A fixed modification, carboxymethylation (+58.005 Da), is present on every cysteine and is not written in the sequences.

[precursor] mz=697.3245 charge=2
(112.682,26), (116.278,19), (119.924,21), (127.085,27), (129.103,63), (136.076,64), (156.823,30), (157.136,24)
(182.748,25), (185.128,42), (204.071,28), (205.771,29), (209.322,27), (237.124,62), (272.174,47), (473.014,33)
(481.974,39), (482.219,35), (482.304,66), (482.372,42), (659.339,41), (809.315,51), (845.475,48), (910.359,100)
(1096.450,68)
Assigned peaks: a2 (157.136); b2 (185.128); y6 (809.315); y7 (910.359); y8 (1096.450)
Interpretation: IAIWTTECENR (90%)
Intensity explained: 27%
Cleavages seen: 4 of 10
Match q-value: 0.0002
Taxon: Homo sapiens
Precursor neutral mass: 1392.634 Da

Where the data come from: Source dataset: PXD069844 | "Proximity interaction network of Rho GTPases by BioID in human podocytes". The sample was obtained from Homo sapiens. The sample: material: immortalized podocytes, streptavidin pulldown; treatment: BioID bait Rac1; genotype: wild type. Digestion: trypsin. Instrument: Orbitrap Fusion.